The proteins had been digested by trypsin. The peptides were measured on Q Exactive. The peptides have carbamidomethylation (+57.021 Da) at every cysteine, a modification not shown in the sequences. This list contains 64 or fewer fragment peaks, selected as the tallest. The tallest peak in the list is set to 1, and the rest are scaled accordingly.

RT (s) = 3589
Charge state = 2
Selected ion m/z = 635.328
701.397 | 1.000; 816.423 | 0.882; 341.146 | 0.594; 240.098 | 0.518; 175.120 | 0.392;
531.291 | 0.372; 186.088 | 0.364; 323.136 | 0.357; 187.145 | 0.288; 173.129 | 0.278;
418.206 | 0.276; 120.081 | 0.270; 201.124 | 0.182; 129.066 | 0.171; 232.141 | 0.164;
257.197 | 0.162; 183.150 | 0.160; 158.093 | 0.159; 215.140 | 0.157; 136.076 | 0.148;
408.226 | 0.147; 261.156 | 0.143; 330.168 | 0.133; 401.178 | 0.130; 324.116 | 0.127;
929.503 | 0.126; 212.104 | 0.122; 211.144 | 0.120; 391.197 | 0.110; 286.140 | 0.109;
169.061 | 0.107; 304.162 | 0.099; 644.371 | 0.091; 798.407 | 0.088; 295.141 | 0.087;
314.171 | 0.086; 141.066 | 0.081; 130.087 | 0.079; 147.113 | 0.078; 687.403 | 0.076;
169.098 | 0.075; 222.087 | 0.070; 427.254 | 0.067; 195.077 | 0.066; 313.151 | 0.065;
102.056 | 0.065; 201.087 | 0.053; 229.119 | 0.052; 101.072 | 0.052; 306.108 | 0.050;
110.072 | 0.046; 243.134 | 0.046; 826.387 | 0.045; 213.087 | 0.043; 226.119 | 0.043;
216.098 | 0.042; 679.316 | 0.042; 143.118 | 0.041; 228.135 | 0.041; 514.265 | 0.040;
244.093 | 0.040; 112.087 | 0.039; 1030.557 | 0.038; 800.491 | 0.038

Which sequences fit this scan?
1) [Gln->pyro-Glu]-QQTLDGLINER (prob. 0.99)

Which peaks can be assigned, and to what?
701.397 -> y6; 816.423 -> y7; 341.146 -> b3; 240.098 -> b2; 175.120 -> y1; 531.291 -> y4; 323.136 -> b3-18; 187.145 -> int. TL-28; 418.206 -> y3; 201.124 -> int. LD-28; 158.093 -> y1-17; 215.140 -> int. TL; 330.168 -> int. TLD; 401.178 -> y3-17; 324.116 -> b3-17; 929.503 -> y8; 212.104 -> a2; 286.140 -> int. LDG; 304.162 -> y2; 644.371 -> y5; 798.407 -> y7-18; 222.087 -> b2-18; 313.151 -> a3; 102.056 -> immonium E; 229.119 -> int. LD; 101.072 -> immonium Q; 216.098 -> int. NE-28; 228.135 -> int. IN; 514.265 -> y4-17; 244.093 -> int. NE; 112.087 -> immonium R-17; 1030.557 -> y9

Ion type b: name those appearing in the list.
b2 and b3.